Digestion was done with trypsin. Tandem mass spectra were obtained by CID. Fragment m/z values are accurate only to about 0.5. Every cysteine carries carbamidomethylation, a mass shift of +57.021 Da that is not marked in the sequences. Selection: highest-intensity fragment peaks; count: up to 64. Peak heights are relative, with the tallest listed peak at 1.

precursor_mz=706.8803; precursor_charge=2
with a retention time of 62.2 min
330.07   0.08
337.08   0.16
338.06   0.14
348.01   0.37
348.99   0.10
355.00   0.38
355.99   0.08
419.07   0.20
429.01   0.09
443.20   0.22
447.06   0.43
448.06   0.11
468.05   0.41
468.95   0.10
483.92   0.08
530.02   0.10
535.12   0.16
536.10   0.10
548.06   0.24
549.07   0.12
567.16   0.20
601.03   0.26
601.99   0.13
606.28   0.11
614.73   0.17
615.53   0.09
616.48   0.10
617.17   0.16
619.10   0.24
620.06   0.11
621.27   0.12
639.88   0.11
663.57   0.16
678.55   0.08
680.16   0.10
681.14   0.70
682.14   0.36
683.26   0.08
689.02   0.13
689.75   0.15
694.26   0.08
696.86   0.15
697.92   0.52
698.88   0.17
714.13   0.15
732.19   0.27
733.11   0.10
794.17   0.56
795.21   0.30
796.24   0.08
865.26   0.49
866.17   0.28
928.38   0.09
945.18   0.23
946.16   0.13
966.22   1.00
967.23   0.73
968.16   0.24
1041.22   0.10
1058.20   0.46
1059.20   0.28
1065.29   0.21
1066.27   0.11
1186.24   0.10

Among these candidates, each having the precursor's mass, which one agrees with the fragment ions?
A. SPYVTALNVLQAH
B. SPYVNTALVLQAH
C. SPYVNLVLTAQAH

A, which is SPYVTALNVLQAH.

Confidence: very high
Ions assigned: 330.07 = b3-H2O; 348.01 = b3; 355.00 = y3; 355.99 = y3 13C; 419.07 = a4; 429.01 = b4-H2O; 447.06 = b4; 448.06 = b4 13C; 468.05 = y4; 468.95 = y4 13C; 530.02 = b5-H2O; 548.06 = b5; 567.16 = y5; 601.03 = b6-H2O; 601.99 = b6-H2O 13C; 614.73 = y11++; 619.10 = b6; 620.06 = b6 13C; 681.14 = y6; 682.14 = y6 13C; 697.92 = p-H2O++; 714.13 = b7-H2O; 732.19 = b7; 733.11 = b7 13C; 794.17 = y7; 795.21 = y7 13C; 865.26 = y8; 866.17 = y8 13C; 966.22 = y9; 967.23 = y9 13C; 1065.29 = y10; 1066.27 = y10 13C